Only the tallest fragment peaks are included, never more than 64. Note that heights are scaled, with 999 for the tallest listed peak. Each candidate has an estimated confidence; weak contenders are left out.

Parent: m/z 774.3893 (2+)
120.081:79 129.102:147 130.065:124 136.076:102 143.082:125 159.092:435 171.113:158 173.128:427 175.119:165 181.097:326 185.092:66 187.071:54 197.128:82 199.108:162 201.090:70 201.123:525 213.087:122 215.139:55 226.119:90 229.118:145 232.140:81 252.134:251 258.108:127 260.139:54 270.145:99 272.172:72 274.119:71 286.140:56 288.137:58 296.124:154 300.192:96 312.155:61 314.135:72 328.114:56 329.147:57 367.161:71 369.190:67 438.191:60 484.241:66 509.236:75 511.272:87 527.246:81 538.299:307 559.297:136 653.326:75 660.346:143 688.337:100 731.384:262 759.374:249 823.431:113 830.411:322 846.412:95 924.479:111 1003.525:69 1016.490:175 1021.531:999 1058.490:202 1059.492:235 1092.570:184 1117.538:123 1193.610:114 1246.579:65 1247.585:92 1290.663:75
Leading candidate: AADPTAPTGLDLYSR
Estimated confidence: very strong, 99%
Modifications: none
Formula: C67H106N18O24
Theoretical neutral mass: 1546.7627 Da
Mass error: +0.8 ppm
Explained intensity: 37%
Backbone bonds with an ion: 10 of 14
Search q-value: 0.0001
From protein: Mitochondrial carrier (AA0117_g4414, A0A177DGE3)
Order not shown by the fragments: G9-L10, L12-S14
Ion assignments: y1 +R = 175.119, y4 +LYS = 538.299, y5 +D = 653.326, y7 +GL = 823.431, y8 +T = 924.479, y9 +P = 1021.531, y9^2+ = 511.272, y10 +A = 1092.570, y11 +T = 1193.610, y12 +P = 1290.663, b2 +AA = 143.082, b3 +D = 258.108, b6 +PTA = 527.246, y9-H2O = 1003.525, b6-H2O = 509.236, internal PTA-H2O = 252.134, internal PTA = 270.145, internal GLD = 286.140, internal DPT-H2O = 296.124, internal DPT = 314.135, internal PTGLD = 484.241, immonium Y = 136.076

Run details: Proteins were proteolysed with trypsin. Instrument = Q Exactive.